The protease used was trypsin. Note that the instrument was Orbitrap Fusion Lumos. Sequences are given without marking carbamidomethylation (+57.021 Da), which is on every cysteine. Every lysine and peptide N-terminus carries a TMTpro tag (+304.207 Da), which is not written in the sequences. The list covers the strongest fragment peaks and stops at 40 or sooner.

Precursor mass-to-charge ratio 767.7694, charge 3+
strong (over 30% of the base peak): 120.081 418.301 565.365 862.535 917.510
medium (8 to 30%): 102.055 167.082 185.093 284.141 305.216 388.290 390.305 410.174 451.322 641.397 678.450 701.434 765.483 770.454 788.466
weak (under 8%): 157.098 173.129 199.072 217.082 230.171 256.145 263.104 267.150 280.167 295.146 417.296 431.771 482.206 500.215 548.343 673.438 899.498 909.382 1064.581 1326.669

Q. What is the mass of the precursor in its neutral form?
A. By the relation M = (m/z − 1.00728) × 3, M is 2300.286 Da.

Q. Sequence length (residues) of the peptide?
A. The peptide has 14 residues.

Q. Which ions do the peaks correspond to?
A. 451.322 -> y1, 565.365 -> y2, 678.450 -> y3, 765.483 -> y4, 862.535 -> y5, 431.771 -> y5^2, 418.301 -> b1, 701.434 -> b3, 788.466 -> b4, 917.510 -> b5, 1064.581 -> b6, 1326.669 -> b8, 548.343 -> y2-NH3, 770.454 -> b4-H2O, 899.498 -> b5-H2O, 390.305 -> a1, 673.438 -> a3, 157.098 -> PS-CO internal, 167.082 -> PS-H2O internal, 185.093 -> PS internal, 199.072 -> SE-H2O internal, 217.082 -> SE internal, 256.145 -> PW-CO internal, 263.104 -> FD internal, 267.150 -> FF-CO internal, 284.141 -> PW internal, 295.146 -> FF internal, 410.174 -> FFD internal, 500.215 -> PWSE internal, 102.055 -> immonium E, 120.081 -> immonium F, 305.216 -> tag ion

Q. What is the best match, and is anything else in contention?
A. IPWSEFFDLPSLNK (near certain)

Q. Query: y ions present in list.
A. y1, y2, y3, y4 and y5.

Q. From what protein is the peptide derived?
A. GDP-fucose protein O-fucosyltransferase 2 (Pofut2, Q8VHI3), residues 102 to 115.

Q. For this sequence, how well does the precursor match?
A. Referenced to the computed m/z of 767.7640, the error is +7.0 ppm.

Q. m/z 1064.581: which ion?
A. The peak at m/z 1064.581 is the ion b6, which here means the first 6 residues (IPWSEF), charge 1+.